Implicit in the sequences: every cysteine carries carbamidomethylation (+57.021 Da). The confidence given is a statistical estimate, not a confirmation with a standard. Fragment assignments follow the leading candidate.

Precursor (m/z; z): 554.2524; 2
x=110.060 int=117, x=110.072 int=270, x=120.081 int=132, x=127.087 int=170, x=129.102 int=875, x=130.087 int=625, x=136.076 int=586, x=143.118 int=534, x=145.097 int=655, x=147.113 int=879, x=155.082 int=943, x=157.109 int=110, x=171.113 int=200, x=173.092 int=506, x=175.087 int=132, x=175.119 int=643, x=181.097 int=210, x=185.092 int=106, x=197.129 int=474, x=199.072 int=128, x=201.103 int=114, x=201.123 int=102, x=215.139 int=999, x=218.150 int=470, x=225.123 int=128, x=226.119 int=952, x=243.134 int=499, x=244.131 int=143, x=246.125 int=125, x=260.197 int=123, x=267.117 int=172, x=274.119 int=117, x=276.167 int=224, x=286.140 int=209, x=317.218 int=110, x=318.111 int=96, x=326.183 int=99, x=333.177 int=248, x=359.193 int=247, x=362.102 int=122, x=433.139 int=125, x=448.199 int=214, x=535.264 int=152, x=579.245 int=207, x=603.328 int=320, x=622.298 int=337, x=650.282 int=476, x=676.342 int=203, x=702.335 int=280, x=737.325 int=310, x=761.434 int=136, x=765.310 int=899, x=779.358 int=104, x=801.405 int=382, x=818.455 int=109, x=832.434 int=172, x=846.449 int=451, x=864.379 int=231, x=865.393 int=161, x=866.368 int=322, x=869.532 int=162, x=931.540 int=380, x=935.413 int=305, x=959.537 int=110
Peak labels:
147.11,y1 +K
218.15,y2 +A
333.18,y3 +D
579.25,y5 +MD
650.28,y6 +A
765.31,y7 +D
864.38,y8 +V
935.41,y9 +A
173.09,b2 +AT
244.13,b3 +A
129.10,y1-H2O
130.09,y1-NH3
201.12,y2-NH3
155.08,b2-H2O
226.12,b3-H2O
145.10,a2
286.14,internal-AVD
318.11,internal-DAM
362.10,internal-MDD
433.14,internal-DAMD
Potential peptides:
1. ATAVDAMDDAK, 0.99
Bond coverage: 8 of 10
Observed mass: 1106.490 Da

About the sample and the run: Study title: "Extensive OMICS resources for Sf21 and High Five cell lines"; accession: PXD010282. Species in the dataset: Spodoptera frugiperda and Trichoplusia ni. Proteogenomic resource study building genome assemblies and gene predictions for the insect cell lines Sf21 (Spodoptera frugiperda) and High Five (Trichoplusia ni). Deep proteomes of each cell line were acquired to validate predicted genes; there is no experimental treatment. Experimental condition: strain: Sf21; material: cells; extract: tryptic peptides, high pH reversed-phase prefractionated; method: MaxQuant Andromeda peak list, HCD FTMS. Proteins were cut into peptides with trypsin. Note that fragments of known charge are reported as if singly charged.